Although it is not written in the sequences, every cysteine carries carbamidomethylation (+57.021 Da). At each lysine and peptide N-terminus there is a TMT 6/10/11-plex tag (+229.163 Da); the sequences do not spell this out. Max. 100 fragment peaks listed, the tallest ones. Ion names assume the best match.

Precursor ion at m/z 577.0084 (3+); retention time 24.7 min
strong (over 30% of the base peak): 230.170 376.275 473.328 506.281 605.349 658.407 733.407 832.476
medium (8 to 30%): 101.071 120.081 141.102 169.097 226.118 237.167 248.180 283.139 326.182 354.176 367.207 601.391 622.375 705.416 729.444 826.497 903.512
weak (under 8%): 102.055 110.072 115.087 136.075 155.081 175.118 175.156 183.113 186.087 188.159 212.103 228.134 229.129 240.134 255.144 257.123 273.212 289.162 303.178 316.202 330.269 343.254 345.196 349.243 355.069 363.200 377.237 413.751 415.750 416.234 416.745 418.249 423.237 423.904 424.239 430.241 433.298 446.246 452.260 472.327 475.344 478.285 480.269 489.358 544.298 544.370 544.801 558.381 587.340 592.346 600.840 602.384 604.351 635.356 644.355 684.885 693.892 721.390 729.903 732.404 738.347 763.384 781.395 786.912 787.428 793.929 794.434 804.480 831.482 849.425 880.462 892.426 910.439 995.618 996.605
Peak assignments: 101.071 = Q immonium | 102.055 = E immonium | 120.081 = F immonium | 141.102 = internal-AP-CO | 169.097 = internal-AP | 186.087 = internal-AGG | 226.118 = internal-PAG | 228.134 = internal-VQ | 230.170 = intact tag | 237.167 = y2(2+) | 240.134 = internal-APA | 257.123 = internal-AGGA | 283.139 = internal-PAGG | 349.243 = a1 | 354.176 = internal-PAGGA | 376.275 = y1 | 377.237 = b1 | 413.751 = y7(2+) | 473.328 = y2 | 478.285 = a2 | 506.281 = b2 | 544.370 = y3 | 587.340 = b3-H2O | 601.391 = y4 | 605.349 = b3 | 658.407 = y5 | 705.416 = a4 | 729.444 = y6 | 733.407 = b4 | 804.480 = a5 | 826.497 = y7 | 832.476 = b5 | 903.512 = b6 | 996.605 = y9
First choice: FEVQVAPAGGAPK
How sure: firm, 99%
Chemical formula: C74[13C]8H131N17[15N]2O21
Monoisotopic mass: 1727.9976 Da
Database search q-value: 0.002
Protein: Filamin (Q90WF1)
Residues: 550-562
Taxon: Gallus gallus
Specificity: one end was not made by the enzyme
Order not fixed by the main ion series: none

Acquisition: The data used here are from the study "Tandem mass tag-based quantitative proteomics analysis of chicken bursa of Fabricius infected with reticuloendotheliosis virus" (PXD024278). Species: Gallus gallus. Peptides were generated by digestion with trypsin. Setup: Q Exactive Plus, HCD.